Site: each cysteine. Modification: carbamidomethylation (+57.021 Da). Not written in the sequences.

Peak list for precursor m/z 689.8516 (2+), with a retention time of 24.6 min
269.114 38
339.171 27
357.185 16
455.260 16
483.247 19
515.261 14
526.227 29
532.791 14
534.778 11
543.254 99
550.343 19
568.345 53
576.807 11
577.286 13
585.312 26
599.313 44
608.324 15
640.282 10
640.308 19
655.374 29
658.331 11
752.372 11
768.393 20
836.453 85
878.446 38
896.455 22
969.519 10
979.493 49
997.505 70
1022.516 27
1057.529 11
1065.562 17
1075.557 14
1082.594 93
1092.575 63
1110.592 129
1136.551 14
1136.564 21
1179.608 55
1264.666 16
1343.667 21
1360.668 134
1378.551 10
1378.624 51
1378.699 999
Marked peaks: 269.114 [y2 +SY] | 483.247 [y4 +TI] | 836.453 [y7 +PKQ] | 1022.516 [y9 +GE] | 1136.564 [y10 +N] | 1264.666 [y11 +K] | 357.185 [b4] | 543.254 [b6 +GE] | 640.308 [b7 +P] | 768.393 [b8 +K] | 896.455 [b9 +Q] | 997.505 [b10 +T] | 1110.592 [b11 +I] | 599.313 [b12^2 +S] | 339.171 [b4-18] | 526.227 [b6-17] | 878.446 [b9-18] | 979.493 [b10-18] | 1092.575 [b11-18] | 1179.608 [b12-18] | 515.261 [a6] | 969.519 [a10] | 1082.594 [a11] | 1378.699 [precursor] | 455.260 [internal PKQT] | 568.345 [internal PKQTI] | 655.374 [internal PKQTIS]
Best match: GGKNGEPKQTISY
Est. probability: 0.99
Theoretical neutral mass: 1377.6888 Da; Backbone bonds with an ion: 10 of 12; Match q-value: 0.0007; Neutral mass: 1377.689 Da; Order not shown by the fragments: G5-E6

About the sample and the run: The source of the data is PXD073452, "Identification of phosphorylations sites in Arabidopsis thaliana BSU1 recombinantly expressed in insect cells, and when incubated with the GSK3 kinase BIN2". The material is from Arabidopsis thaliana. The study maps in vitro phosphorylation sites of the Arabidopsis phosphatase BSU1 (Kelch domain, phosphatase domain and full-length protein) expressed in baculovirus-infected insect cells. The proteins were analysed alone (control) or after incubation with the GSK3 kinase BIN2 expressed in E. coli, with ATP and MgCl2. Proteins were proteolysed with chymotrypsin.